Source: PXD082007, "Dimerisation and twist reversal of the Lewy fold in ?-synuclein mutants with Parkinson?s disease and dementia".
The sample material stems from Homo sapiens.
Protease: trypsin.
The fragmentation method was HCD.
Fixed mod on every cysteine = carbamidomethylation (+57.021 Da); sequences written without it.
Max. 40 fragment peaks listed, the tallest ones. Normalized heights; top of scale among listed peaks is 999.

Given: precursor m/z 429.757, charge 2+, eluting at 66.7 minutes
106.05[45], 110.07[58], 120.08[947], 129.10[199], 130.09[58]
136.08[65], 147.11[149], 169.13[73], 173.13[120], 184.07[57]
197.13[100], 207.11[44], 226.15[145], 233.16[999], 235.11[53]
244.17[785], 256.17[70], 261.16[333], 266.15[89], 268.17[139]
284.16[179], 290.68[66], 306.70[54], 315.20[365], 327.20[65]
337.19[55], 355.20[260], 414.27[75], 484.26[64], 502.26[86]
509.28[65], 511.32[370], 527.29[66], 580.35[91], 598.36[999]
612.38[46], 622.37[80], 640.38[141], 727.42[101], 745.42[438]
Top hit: IFSPVAPK 0.99
Molecular formula: C42H67N9O10
Monoisotopic mass: 857.5011 Da
Explained intensity: 87%
Backbone bonds with an ion: 7 of 7
Protein: UDP-N-acetylglucosamine--peptide N-acetylglucosaminyltransferase 110 kDa subunit (OGT, O15294)
Residues: 901-908
Protein's organism: Homo sapiens
Precursor neutral mass: 857.499 Da
Order not shown by the fragments: none
Interpreted peaks: 120.08 immonium F, 129.10 y1-H2O, 130.09 y1-NH3, 147.11 y1, 169.13 internal PV-CO, 197.13 internal PV, 207.11 internal FS-CO, 226.15 y2-H2O, 233.16 a2, 235.11 internal FS, 244.17 y2, 256.17 y5 2+, 261.16 b2, 266.15 internal SPV-H2O, 268.17 internal PVA, 284.16 internal SPV, 290.68 y6-H2O 2+, 315.20 y3, 355.20 internal SPVA, 414.27 y4, 511.32 y5, 580.35 y6-H2O, 598.36 y6, 727.42 y7-H2O, 745.42 y7